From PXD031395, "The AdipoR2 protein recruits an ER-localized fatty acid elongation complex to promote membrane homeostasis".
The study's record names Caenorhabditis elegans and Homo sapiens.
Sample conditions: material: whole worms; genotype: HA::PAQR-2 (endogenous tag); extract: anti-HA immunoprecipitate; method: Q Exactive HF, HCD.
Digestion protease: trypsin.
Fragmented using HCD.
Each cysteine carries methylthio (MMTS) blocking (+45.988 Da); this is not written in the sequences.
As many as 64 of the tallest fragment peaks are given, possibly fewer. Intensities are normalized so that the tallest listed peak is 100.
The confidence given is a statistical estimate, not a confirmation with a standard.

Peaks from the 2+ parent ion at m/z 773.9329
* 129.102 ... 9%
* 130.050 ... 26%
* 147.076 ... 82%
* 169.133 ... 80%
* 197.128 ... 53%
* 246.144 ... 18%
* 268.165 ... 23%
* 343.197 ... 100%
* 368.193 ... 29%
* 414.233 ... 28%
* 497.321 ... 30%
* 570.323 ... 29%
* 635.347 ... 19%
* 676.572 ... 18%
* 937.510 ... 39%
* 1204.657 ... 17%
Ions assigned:
ion	m/z
y1 +Q	147.076
y2 +V	246.144
y4 +AP	414.233
b3 +KDV	343.197
b5 +QV	570.323
b9	937.510
b12 +PVA	1204.657
y1-NH3	130.050
internal VP-CO	169.133
internal VP	197.128
internal VPA	268.165
internal PAAQ	368.193
Rank 1: KDVQVPAAQPVAPVQ
ID confidence: secure
Other candidates: none
PTMs: none | Elemental formula: C69H115N19O21 | Mass error: -0.2 ppm | Matched intensity: 87% | Backbone bonds with an ion: 7 of 14 | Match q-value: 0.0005 | Neutral mass: 1545.851 Da | Order taken from the database: K1-V3, Q4-V5, P6-Q9, P10-V11